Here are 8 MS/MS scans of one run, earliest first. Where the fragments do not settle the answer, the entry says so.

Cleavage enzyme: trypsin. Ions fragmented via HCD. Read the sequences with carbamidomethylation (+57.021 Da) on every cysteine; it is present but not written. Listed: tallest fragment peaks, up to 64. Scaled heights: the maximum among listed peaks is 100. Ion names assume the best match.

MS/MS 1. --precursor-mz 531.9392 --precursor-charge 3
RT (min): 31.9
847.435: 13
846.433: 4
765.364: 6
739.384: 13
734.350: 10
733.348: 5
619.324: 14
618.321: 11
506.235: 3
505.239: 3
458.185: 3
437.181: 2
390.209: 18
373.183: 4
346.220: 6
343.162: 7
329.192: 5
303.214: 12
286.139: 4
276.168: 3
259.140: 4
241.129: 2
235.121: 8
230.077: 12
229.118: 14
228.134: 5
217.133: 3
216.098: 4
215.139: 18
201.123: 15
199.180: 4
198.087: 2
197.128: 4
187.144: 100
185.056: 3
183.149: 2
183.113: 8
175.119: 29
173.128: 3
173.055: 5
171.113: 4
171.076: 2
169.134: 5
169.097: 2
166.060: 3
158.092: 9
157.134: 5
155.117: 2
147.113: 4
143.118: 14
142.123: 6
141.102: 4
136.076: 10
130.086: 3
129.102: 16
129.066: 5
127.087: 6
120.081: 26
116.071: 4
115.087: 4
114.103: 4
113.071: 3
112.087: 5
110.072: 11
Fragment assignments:
m/z 175.119: y1
m/z 346.220: y2
m/z 619.324: y11^2
m/z 129.066: b2
m/z 158.092: y1-17
m/z 329.192: y2-17
m/z 765.364: y6-17
m/z 110.072: Imm-H
m/z 112.087: Imm-R-17
Possible peptides:
1. GALDGGLDIPHSDK(+43.01)R [25%]

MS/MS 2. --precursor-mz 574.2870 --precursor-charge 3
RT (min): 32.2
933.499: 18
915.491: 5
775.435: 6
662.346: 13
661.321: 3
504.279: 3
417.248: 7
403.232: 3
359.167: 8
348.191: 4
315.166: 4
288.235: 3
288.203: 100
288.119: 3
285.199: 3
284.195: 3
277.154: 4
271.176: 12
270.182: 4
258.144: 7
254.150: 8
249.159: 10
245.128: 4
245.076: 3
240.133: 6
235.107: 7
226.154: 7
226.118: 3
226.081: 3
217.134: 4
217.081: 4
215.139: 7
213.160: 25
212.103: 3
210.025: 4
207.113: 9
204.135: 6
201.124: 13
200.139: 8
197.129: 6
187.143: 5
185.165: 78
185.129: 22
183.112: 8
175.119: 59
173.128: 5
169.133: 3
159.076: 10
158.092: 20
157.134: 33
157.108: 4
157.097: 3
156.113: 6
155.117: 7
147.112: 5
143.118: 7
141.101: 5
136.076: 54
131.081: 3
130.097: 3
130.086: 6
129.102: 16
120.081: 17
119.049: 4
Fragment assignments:
m/z 175.119: y1
m/z 288.203: y2
m/z 417.248: y3
m/z 661.321: y5
m/z 185.129: b2
m/z 348.191: b3
m/z 157.108: y1-18
m/z 158.092: y1-17
m/z 271.176: y2-17
m/z 157.134: a2
m/z 185.165: LV-28 internal
m/z 207.113: AY-28 internal
m/z 213.160: LV internal
m/z 217.081: DE-28 internal
m/z 235.107: AY internal
m/z 245.076: DE internal
m/z 249.159: YL-28 internal
m/z 277.154: YL internal
m/z 136.076: Imm-Y
Possible peptides:
1. IAYLVNRDDEDELR [50%]

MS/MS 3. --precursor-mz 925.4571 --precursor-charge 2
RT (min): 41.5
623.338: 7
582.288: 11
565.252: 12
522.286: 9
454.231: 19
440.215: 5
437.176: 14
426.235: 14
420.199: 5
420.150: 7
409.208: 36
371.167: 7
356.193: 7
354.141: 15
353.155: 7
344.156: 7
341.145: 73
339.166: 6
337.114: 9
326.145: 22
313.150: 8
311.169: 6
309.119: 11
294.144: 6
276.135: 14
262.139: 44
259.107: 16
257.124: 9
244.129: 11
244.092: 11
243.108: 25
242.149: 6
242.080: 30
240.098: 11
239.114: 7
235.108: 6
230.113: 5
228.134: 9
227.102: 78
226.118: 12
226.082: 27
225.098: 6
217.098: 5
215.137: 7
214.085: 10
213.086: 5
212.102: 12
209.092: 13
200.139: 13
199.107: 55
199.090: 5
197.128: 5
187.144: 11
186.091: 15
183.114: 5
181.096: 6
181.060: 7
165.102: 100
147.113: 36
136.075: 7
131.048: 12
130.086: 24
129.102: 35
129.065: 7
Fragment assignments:
m/z 147.113: y1
m/z 262.139: y2
m/z 409.208: y3
m/z 522.286: y4
m/z 623.338: y5
m/z 276.135: b2
m/z 129.102: y1-18
m/z 130.086: y1-17
m/z 244.129: y2-18
m/z 259.107: b2-17
Possible peptides:
1. FQPENLQQNQTIFDK [75%]

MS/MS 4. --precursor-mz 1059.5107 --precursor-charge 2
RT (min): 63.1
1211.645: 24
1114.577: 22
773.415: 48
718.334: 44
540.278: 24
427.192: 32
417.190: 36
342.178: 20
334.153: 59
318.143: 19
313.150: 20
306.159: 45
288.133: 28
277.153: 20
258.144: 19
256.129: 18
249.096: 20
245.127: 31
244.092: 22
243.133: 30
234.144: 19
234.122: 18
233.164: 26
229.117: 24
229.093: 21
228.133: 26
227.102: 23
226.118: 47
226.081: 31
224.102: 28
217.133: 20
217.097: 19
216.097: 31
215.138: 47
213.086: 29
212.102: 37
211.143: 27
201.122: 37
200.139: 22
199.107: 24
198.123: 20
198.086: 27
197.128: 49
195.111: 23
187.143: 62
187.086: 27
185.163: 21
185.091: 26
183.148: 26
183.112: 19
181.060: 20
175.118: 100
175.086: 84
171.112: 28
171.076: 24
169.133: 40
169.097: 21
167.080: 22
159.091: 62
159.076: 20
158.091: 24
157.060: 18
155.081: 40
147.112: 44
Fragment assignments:
m/z 147.112: y1
m/z 234.144: y2
m/z 773.415: y7
m/z 1114.577: y10
m/z 1211.645: y11
m/z 334.153: b2
m/z 417.190: b3-18
m/z 306.159: a2
m/z 159.091: Imm-W
Possible peptides:
1. FWTIEDDPPPFPTNNLSK [80%]

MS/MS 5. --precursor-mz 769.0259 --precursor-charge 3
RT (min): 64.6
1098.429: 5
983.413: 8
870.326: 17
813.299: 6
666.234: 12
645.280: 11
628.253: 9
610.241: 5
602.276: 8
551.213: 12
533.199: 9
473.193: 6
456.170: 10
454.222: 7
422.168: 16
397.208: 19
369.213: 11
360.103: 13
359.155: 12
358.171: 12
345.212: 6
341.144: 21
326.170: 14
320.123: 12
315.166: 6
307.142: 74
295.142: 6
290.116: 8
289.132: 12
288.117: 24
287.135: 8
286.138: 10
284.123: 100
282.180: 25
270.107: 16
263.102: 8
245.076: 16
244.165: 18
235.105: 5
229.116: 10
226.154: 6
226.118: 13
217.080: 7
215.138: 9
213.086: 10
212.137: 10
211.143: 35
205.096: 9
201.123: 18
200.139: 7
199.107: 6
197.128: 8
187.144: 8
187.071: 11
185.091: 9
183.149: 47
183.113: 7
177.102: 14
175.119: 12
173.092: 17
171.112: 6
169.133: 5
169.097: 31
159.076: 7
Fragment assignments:
m/z 307.142: y2
m/z 422.168: y3
m/z 551.213: y4
m/z 666.234: y5
m/z 813.299: y6
m/z 870.326: y7
m/z 983.413: y8
m/z 1098.429: y9
m/z 173.092: b2
m/z 288.117: b3
m/z 359.155: b4
m/z 645.280: b6
m/z 289.132: y2-18
m/z 290.116: y2-17
m/z 533.199: y4-18
m/z 270.107: b3-18
m/z 341.144: b4-18
m/z 628.253: b6-17
m/z 282.180: PLA internal
m/z 284.123: PAD internal
m/z 286.138: DLG internal
m/z 320.123: GFD internal
m/z 326.170: DPL internal
m/z 358.171: DAK(+43.01) internal
m/z 360.103: DED internal
m/z 397.208: DPLA internal
m/z 473.193: DAK(+43.01)D internal
Possible peptides:
1. TADAK(+43.01)DPLAIPADLGFDEDCK [90%]
Mods: carbamylation on K5; Theoretical neutral mass: 2304.0580 Da; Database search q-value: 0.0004

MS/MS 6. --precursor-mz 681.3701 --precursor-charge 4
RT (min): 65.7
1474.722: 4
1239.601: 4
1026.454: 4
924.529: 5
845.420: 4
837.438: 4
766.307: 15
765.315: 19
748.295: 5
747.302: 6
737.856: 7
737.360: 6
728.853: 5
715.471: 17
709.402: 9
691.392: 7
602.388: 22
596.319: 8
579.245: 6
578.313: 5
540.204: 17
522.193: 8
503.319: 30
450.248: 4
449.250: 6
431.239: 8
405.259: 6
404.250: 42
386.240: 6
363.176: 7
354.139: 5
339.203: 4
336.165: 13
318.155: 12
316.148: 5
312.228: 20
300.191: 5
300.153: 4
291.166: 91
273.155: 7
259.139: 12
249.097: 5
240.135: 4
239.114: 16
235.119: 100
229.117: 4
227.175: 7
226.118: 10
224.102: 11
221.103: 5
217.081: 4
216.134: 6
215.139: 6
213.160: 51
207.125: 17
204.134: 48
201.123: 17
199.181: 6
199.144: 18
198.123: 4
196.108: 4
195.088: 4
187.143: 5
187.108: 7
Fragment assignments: no ion series assigned
Possible peptides: none found

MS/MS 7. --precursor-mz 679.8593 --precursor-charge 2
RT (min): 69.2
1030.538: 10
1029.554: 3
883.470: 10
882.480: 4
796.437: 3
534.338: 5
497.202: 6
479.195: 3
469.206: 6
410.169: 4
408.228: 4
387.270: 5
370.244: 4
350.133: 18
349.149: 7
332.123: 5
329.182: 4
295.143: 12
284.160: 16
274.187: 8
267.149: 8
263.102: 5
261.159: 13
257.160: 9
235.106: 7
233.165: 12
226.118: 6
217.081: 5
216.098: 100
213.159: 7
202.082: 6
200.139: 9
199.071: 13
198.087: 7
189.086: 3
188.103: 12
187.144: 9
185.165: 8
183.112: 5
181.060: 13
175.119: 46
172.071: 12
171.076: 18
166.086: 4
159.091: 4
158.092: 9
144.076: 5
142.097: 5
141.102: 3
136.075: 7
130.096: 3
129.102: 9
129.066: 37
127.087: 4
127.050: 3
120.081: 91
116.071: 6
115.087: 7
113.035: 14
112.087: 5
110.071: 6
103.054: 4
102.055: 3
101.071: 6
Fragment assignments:
m/z 175.119: y1
m/z 274.187: y2
m/z 387.270: y3
m/z 534.338: y4
m/z 796.437: y6
m/z 883.470: y7
m/z 1030.538: y8
m/z 216.098: b2
m/z 329.182: b3
m/z 158.092: y1-17
m/z 257.160: y2-17
m/z 370.244: y3-17
m/z 198.087: b2-18
m/z 199.071: b2-17
m/z 188.103: a2
m/z 185.165: LV-28 internal
m/z 213.159: LV internal
m/z 233.165: IF-28 internal
m/z 235.106: FS internal
m/z 261.159: IF internal
m/z 263.102: N(+0.98)F internal
m/z 267.149: FF-28 internal
m/z 295.143: FF internal
m/z 332.123: FSN(+0.98)-18 internal
m/z 350.133: FSN(+0.98) internal
m/z 408.228: FFL internal
m/z 410.169: N(+0.98)FF internal
m/z 497.202: FSN(+0.98)F internal
m/z 112.087: Imm-R-17
m/z 120.081: Imm-F
Possible peptides:
1. TNIFSN(+0.98)FFLVR [98%]
Mods: deamidation on N6; Theoretical neutral mass: 1357.7030 Da; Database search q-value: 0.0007

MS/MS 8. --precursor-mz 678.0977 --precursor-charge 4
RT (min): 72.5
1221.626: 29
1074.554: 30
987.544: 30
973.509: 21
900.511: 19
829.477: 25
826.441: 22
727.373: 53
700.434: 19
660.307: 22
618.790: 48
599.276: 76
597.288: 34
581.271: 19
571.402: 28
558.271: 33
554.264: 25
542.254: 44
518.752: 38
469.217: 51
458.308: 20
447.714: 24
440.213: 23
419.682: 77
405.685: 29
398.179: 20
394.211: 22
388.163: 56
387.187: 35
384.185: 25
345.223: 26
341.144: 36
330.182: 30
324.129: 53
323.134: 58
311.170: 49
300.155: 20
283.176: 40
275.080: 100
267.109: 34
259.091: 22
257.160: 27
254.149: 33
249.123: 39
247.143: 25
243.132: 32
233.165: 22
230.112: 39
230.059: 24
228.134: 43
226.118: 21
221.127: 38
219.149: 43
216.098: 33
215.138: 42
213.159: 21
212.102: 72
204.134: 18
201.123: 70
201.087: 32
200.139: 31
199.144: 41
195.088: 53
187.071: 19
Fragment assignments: no ion series assigned
Possible peptides: no confident match